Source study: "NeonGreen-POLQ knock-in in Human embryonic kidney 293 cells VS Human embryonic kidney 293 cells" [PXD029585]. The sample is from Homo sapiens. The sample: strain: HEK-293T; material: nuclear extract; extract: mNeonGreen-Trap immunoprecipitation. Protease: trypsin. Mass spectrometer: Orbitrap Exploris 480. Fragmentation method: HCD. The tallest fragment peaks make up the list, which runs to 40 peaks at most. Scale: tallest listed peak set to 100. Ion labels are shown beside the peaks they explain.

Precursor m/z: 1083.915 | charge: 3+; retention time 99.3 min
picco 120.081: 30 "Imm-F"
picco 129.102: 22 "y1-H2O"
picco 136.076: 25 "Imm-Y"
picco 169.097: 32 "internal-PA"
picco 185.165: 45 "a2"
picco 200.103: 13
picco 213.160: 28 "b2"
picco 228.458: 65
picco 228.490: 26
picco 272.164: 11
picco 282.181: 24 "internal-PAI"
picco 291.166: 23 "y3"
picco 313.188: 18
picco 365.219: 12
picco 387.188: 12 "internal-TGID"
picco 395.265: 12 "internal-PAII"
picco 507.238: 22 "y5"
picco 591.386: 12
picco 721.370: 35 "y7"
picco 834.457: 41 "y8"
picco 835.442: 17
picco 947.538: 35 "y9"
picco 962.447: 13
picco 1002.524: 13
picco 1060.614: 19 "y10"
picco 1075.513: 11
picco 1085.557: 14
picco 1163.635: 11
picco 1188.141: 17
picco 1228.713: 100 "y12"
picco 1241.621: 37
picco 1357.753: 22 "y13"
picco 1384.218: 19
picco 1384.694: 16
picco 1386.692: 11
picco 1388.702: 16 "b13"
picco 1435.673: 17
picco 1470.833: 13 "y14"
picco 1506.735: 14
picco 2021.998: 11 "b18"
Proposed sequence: LVTGIDNYGQGRNPFFLEPAIIITITDGSK
Confidence: 0.90
Competing matches: none
PTMs: none; Molecular formula: C148H233N37O45; Monoisotopic mass: 3248.7081 Da; Backbone bonds with an ion: 11 of 29; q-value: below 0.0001; Protein: Integrator complex subunit 6 (INTS6, Q9UL03); Order not fixed by the main ion series: L1-V2, T3-N13, P14-F16, P19-A20, T24-I25, T26-D27, G28-K30